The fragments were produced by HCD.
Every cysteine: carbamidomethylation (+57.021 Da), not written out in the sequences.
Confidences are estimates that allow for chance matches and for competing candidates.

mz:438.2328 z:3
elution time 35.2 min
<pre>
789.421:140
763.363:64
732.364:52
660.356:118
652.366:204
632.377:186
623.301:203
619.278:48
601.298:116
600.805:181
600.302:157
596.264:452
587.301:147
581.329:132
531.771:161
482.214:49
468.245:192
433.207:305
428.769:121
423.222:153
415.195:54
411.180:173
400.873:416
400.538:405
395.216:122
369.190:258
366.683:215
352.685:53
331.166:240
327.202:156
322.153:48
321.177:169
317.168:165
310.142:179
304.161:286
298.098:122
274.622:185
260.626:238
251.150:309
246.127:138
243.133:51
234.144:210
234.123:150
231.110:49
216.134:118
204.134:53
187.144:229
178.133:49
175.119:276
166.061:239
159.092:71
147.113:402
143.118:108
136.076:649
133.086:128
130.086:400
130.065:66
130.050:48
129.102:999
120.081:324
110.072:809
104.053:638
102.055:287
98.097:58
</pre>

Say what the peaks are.
147.113 → y(1)
234.144 → y(2)
321.177 → y(3)
468.245 → y(4)
581.329 → y(5)
652.366 → y(6)
789.421 → y(7)
395.216 → y(7)^2
531.771 → y(9)^2
600.302 → y(10)^2
400.538 → y(10)^3
251.150 → b(2)
411.180 → b(3)
331.166 → b(5)^2
732.364 → b(6)
366.683 → b(6)^2
423.222 → b(7)^2
129.102 → y(1)-H2O
130.086 → y(1)-NH3
216.134 → y(2)-H2O
482.214 → CIHA internal
110.072 → imm(H)
120.081 → imm(F)
400.873 → y(10)^3 M+1
600.805 → y(10)^2 M+1

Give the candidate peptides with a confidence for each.
IHCIHAIFSSK, 99%